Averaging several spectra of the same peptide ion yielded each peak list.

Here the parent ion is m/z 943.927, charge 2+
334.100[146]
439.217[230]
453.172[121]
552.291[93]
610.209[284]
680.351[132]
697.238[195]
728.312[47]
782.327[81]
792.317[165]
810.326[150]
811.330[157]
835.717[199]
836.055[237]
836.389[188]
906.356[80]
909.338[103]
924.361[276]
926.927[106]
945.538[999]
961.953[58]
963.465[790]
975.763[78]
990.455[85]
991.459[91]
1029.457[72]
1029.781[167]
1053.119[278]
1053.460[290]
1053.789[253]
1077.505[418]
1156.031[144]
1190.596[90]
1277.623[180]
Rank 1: AM(ox)DFESLNPGEQIYEK, 0.99
Theoretical neutral mass: 1885.8404 Da | Matched intensity: 50% | Backbone bonds with an ion: 8 of 15 | Order not fixed by the main ion series: A1-D3, F4-E5, P9-E11, Y14-K16
Peak annotations:
- b3, 334.100
- y3, 439.217
- y4, 552.291
- b5, 610.209
- y5, 680.351
- b6, 697.238
- a7, 782.327
- b7-H2O, 792.317
- b7, 810.326
- b7 M+1, 811.330
- b8-H2O, 906.356
- b8, 924.361
- y8, 963.465
- y9, 1077.505
- y10, 1190.596
- y11, 1277.623

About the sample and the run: Species: Zea mays. Note that fragmentation was by CID.